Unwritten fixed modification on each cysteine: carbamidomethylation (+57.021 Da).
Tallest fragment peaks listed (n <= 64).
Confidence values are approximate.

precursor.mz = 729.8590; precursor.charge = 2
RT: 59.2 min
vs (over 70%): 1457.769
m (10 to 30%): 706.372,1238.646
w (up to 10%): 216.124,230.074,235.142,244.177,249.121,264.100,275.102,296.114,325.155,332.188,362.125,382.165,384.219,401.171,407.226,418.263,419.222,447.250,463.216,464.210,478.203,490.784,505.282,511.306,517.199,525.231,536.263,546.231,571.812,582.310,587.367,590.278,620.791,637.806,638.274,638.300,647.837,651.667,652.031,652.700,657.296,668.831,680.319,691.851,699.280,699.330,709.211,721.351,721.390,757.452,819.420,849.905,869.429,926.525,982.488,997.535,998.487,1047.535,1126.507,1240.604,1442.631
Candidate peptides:
1. ALFEEYGLEYPK	90%
PTMs: none; Calculated monoisotopic mass: 1457.7078 Da; Share of listed intensity explained: 12%; Backbone bonds with an ion: 6 of 11; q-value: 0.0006; Neutral mass: 1457.703 Da
Peak assignments:
ion	m/z
y3	407.226
y4	536.263
y6	706.372
y7	869.429
y8	998.487
y10^2	637.806
b5	590.278
precursor-NH3^2	721.351

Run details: Digested with trypsin.